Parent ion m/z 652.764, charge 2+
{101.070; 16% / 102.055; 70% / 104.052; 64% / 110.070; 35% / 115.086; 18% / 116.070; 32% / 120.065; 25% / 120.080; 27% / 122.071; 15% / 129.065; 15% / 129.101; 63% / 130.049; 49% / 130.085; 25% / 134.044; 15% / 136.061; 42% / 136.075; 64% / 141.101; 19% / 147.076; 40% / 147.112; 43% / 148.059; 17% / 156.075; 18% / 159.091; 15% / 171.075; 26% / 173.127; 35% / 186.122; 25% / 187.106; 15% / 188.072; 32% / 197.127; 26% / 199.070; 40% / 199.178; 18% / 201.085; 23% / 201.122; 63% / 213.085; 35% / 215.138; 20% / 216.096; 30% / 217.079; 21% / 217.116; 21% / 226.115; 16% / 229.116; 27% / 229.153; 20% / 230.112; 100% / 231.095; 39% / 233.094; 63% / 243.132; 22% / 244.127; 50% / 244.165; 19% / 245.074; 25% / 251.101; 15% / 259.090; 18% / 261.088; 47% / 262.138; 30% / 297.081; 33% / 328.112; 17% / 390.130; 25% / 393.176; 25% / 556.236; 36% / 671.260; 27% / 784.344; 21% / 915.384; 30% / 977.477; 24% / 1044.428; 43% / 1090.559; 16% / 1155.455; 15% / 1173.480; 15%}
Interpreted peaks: 102.055 is immonium E, 104.052 is immonium M, 129.101 is y1-H2O+, 130.085 is y1-NH3+, 136.075 is immonium Y, 147.112 is y1+, 233.094 is a2+, 244.127 is y2-H2O+, 261.088 is b2+, 262.138 is y2+, 390.130 is b3+, 393.176 is y3+, 556.236 is y4+, 671.260 is y5+, 784.344 is y6+, 915.384 is y7+, 1044.428 is y8+, 1155.455 is y9-H2O+, 1173.480 is y9+
Top hit: MQ[Deamidated]EMLDYMDK
Est. probability: 0.99
Close rivals: -
Modified residues: deamidation on Q2
Formula: C54H85N11O20S3
Share of listed intensity explained: 38%
Organism: Blautia producta
Measured neutral mass: 1303.513 Da

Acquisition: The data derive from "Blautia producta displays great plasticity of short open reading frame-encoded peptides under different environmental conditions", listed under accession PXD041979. The sample analysed here came from Blautia producta ATCC 27340 = DSM 2950. Experimental condition: strain: DSM 2950; genome: CP039126; material: cells; time: exponential phase; medium: YCFA; extract: low-molecular-weight fraction, basic depletion (ACN/TEAB). Digestion of the proteins employed trypsin. The spectra were recorded with HCD fragmentation.